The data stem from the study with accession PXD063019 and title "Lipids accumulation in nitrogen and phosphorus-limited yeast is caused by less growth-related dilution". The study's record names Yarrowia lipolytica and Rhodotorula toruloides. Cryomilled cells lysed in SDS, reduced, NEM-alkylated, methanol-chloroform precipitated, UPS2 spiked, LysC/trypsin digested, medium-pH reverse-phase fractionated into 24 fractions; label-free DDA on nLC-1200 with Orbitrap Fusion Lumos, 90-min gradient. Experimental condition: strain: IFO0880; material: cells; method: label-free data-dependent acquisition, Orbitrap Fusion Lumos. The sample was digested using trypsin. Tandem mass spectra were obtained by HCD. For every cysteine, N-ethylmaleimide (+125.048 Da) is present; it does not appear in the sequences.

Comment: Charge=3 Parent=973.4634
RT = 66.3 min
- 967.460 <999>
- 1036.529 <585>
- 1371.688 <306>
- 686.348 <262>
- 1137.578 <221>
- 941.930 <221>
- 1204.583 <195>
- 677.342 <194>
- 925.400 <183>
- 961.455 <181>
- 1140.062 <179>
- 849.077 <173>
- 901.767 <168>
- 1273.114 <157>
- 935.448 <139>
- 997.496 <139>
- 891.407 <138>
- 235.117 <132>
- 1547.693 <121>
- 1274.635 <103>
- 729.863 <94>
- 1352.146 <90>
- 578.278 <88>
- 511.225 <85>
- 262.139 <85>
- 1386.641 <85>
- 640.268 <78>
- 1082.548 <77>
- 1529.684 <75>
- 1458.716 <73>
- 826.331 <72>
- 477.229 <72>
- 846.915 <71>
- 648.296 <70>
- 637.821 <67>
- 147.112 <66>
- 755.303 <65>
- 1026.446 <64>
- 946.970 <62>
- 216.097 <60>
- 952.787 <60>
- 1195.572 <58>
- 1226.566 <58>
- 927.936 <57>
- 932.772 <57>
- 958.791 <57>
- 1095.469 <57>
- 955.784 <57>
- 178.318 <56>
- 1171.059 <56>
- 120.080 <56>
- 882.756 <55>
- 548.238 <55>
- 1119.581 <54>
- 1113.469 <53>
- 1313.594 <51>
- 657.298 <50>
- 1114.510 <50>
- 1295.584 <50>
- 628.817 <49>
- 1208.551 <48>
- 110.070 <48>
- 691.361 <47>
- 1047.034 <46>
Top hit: NTGTHEDAVTSLSFSPHTPTFLTGSADK
Estimated confidence: confident, 99%
Molecular formula: C126H192N34O46
Monoisotopic mass: 2917.3730 Da
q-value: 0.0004
Order taken from the database: P19-F21, G24-A26
Fragment matches: y1 = 147.112, y2 = 262.139, y5 = 477.229, y6 = 578.278, y7 = 691.361, y10 = 1036.529, y11 = 1137.578, y12 = 1274.635, y12++ = 637.821, y13 = 1371.688, y13++ = 686.348, y14 = 1458.716, y14++ = 729.863, y16++ = 846.915, y18++ = 946.970, y19++ = 997.496, y20++ = 1047.034, y21++ = 1082.548, y22++ = 1140.062, y23++ = 1204.583, y24++ = 1273.114, y25+++ = 882.756, y26++ = 1352.146, y26+++ = 901.767, y27+++ = 935.448, b2 = 216.097, b5 = 511.225, b6 = 640.268, b8 = 826.331, b9 = 925.400, b10 = 1026.446, b11 = 1113.469, b12 = 1226.566, b13 = 1313.594, b13++ = 657.298, b15 = 1547.693, b17++ = 891.407, b18++ = 941.930, b21++ = 1114.510, b22++ = 1171.059, b27++ = 1386.641, y12-H2O++ = 628.817, y13-H2O++ = 677.342, y23-H2O++ = 1195.572, b11-H2O = 1095.469, b11-H2O++ = 548.238, b12-H2O = 1208.551, b13-H2O = 1295.584, b13-H2O++ = 648.296, b15-H2O = 1529.684, parent-H2O+++ = 967.460, int(PH) = 235.117, imm(H) = 110.070, imm(F) = 120.080